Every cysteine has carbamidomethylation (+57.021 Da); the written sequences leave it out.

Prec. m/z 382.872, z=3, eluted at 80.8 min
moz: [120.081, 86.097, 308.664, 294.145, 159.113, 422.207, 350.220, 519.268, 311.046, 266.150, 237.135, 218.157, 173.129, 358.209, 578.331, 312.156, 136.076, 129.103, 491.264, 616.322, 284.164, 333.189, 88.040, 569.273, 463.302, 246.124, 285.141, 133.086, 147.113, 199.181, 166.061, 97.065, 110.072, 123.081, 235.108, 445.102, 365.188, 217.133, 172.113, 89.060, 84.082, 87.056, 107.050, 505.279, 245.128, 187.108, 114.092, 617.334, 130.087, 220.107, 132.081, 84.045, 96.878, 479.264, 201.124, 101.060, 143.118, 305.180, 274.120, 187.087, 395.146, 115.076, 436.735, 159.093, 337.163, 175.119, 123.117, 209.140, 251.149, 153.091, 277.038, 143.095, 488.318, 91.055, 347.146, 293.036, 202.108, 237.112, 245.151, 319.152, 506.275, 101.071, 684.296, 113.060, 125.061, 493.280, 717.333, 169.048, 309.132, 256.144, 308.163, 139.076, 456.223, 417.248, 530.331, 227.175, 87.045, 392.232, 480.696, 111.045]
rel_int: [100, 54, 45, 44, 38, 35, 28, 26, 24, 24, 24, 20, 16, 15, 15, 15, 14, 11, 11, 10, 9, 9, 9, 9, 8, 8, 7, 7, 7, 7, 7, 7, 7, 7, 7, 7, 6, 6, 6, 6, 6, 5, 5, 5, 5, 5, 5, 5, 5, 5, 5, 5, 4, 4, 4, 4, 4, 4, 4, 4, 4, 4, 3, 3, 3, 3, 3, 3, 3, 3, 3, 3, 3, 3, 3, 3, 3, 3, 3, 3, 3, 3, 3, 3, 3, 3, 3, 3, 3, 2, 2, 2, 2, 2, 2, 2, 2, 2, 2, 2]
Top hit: VHLIDFGM[Oxidation]AK
Probability correct: 99%
Mods: oxidation on M8; Elemental formula: C52H83N13O14S; Backbone bonds with an ion: 7 of 9; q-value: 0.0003; Organism: Saccharomyces cerevisiae; Order not shown by the fragments: V1-H2, M8-A9
Peak assignments:
84.082 → immonium K-NH3
86.097 → immonium L/I
88.040 → immonium D
110.072 → immonium H
120.081 → immonium F
129.103 → y1-H2O
130.087 → y1-NH3
147.113 → y1
201.124 → y2-NH3
209.140 → a2
237.135 → b2
285.141 → y5(2+)
350.220 → b3
358.209 → y4-CH4SO
365.188 → y3
422.207 → y4
456.223 → b8-H2O(2+)
463.302 → b4
479.264 → internal-HLID
505.279 → y5-CH4SO
569.273 → y5
578.331 → b5
684.296 → y6

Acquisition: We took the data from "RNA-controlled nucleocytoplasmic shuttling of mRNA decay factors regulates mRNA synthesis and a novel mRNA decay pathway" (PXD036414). The sample was sourced from Saccharomyces cerevisiae. Digestion: trypsin. Acquisition: HCD on Q Exactive.